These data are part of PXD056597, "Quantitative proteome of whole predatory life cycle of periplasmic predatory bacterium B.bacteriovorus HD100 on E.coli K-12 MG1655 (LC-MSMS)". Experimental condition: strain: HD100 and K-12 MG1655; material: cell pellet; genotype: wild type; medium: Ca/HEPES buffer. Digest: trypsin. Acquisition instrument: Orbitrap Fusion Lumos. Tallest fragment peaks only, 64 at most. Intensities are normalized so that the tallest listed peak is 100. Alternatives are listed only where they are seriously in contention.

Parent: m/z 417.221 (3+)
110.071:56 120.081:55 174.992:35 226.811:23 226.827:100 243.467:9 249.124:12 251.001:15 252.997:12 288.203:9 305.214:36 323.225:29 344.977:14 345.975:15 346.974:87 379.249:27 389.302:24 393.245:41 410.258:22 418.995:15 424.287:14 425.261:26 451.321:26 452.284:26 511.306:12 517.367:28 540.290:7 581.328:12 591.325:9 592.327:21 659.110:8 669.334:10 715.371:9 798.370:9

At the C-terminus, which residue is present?
R = arginine.

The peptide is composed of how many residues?
Its length is 7 residues.

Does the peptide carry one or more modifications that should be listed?
Yes, the peptide is modified: a TMTpro tag on the N-terminus.

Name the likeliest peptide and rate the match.
(+304.21)-FEEDHLR
Est. probability: 0.99

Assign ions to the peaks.
110.071 imm(H); 120.081 imm(F); 288.203 y2+; 305.214 tag ion; 424.287 a1+; 425.261 y3+; 452.284 b1+; 540.290 y4+; 581.328 b2+; 669.334 y5+; 798.370 y6+

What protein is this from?
Poly A polymerase (Bd1820, Q6MM27), residues 157 to 163.

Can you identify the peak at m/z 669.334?
The ion at m/z 669.334 is y5+, corresponding to the last 5 residues (EDHLR), charge 1+.

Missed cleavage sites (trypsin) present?
The peptide contains none.